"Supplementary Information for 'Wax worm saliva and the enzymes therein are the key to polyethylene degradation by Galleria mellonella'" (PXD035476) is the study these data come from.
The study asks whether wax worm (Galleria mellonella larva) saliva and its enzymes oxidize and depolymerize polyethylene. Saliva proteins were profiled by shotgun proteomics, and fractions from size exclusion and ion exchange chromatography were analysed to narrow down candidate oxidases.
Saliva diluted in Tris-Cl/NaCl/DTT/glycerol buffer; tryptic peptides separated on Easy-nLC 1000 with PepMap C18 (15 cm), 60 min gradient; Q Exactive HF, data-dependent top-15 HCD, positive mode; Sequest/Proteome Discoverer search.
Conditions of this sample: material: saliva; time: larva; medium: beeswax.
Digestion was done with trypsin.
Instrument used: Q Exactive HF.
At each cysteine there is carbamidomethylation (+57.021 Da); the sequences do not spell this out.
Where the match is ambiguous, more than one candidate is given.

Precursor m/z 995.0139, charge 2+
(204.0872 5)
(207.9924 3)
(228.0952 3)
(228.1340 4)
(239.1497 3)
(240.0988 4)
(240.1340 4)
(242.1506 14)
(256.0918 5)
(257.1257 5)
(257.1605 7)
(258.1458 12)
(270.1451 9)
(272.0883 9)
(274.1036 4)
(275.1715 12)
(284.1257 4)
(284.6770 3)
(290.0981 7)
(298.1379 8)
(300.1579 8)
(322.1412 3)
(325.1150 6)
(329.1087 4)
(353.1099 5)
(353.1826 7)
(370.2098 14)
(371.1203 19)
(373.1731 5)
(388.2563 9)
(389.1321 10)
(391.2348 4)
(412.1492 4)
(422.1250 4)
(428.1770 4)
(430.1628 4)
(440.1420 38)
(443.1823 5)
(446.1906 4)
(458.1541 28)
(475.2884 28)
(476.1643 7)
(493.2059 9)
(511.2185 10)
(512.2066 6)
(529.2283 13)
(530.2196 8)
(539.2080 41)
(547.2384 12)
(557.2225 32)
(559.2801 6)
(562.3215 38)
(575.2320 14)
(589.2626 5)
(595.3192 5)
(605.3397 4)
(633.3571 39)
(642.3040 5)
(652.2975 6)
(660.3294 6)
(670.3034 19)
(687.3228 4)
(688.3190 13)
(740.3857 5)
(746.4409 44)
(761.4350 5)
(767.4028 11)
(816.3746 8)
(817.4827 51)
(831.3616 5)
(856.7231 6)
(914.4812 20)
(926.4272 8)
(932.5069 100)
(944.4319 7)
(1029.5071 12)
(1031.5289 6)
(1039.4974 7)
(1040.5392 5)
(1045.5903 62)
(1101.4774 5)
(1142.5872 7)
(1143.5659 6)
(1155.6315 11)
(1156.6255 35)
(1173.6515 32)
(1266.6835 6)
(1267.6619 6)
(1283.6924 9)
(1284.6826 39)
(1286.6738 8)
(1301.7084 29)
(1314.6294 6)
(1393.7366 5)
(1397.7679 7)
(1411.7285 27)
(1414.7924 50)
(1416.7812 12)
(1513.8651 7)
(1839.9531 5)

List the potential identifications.
1) EGSDSVLQQLN(deam)ALASSLQK 0.99

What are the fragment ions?
- y2, 275.17
- y3, 388.26
- y4, 475.29
- y5, 562.32
- y6, 633.36
- y7, 746.44
- y8, 817.48
- y9, 932.51
- y10, 1045.59
- y11, 1173.65
- y12, 1301.71
- y13, 1414.79
- y14, 1513.87
- b3, 274.10
- b4, 389.13
- b5, 476.16
- b6, 575.23
- b7, 688.32
- b8, 816.37
- b9, 944.43
- y2-H2O, 257.16
- y2-NH3, 258.15
- y11-H2O, 1155.63
- y11-NH3, 1156.63
- y12-H2O, 1283.69
- y12-NH3, 1284.68
- y13-NH3, 1397.77
- b3-H2O, 256.09
- b4-H2O, 371.12
- b5-H2O, 458.15
- b6-H2O, 557.22
- b7-H2O, 670.30
- b9-H2O, 926.43
- b10-H2O, 1039.50
- a6, 547.24
- int(LQ), 242.15
- int(QQ), 257.13
- int(SDS-H2O), 272.09
- int(SDS), 290.10
- int(LN(deam)A), 300.16
- int(LQQ), 370.21

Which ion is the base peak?
For m/z 932.5069, the assignment is y9: the last 9 residues (NALASSLQK), charge 1+.